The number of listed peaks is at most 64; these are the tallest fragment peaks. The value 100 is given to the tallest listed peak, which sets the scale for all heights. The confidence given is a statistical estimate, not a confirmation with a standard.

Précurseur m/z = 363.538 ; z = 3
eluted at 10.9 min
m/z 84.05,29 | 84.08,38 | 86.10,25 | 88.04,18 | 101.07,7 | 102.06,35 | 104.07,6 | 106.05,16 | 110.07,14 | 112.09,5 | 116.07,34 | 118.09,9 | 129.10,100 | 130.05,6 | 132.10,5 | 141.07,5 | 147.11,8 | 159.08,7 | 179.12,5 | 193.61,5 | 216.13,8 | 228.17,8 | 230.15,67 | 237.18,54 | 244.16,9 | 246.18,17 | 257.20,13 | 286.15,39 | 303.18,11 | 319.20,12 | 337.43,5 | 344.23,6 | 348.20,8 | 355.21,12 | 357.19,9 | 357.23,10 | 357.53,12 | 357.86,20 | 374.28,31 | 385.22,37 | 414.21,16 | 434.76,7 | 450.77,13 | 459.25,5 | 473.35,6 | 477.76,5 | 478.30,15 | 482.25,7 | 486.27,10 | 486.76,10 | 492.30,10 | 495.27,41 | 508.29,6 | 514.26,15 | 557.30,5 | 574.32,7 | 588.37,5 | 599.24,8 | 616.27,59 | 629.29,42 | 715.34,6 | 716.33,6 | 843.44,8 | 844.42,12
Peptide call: REQSDVKKV
Probability correct: 90%
Elemental formula: C45H81N15O16 | Calculated monoisotopic mass: 1087.5986 Da | Bond coverage: 7 of 8 | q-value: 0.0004 | Residues the ladder does not order: R1-E2
Ions assigned:
immonium E-18: 84.05
immonium K-17: 84.08
immonium D: 88.04
immonium Q: 101.07
immonium E: 102.06
immonium R-17: 112.09
y1: 118.09
y2-18: 228.17
y4^2: 237.18
y2: 246.18
b2: 286.15
prec-17^3: 357.86
y3: 374.28
b3: 414.21
y4: 473.35
b8^2: 486.27
y5: 588.37
b5-17: 599.24
b5: 616.27
b6: 715.34
b7: 843.44
Probably mixed in: REVEDSKKP, charge 3, m/z 363.19; its peaks: y1 116.07, y2 244.16, b3 385.22, b4 514.26, y5 574.32, b5 629.29, b7 844.42

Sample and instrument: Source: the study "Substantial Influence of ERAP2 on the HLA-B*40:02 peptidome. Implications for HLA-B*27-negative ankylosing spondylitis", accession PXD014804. Sample source (organism): Homo sapiens. Recorded for this sample: strain: HMy2.C1R transfected with HLA-B*40:02; material: B lymphoblastoid cells; extract: HLA class I-bound peptides (W6/32 immunoaffinity, acid elution). Was there a digestion step? No, the peptides were measured without protease treatment. The fragmentation method was HCD, and the measurements were made on Q Exactive.